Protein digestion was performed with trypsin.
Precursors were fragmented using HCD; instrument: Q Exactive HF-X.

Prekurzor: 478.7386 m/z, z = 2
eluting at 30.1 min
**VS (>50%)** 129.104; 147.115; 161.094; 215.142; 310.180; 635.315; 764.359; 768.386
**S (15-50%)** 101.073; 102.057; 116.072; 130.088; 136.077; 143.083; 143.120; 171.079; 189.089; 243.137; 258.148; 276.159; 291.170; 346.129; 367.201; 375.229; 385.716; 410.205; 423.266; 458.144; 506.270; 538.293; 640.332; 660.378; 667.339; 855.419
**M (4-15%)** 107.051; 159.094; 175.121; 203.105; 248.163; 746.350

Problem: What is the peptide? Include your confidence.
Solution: TSTEDIYK [high]

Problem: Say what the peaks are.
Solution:
102.057 → immonium E
129.104 → y1-18
130.088 → y1-17
136.077 → immonium Y
147.115 → y1
161.094 → a2
171.079 → b2-18
189.089 → b2
310.180 → y2
346.129 → TED internal
423.266 → y3
538.293 → y4
667.339 → y5
768.386 → y6
855.419 → y7

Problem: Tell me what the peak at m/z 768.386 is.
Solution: The peak at m/z 768.386 comes from y6, that is, the last 6 residues (TEDIYK), charge 1+.

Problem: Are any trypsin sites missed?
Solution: Missed cleavages: none.

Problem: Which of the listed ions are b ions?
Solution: b2.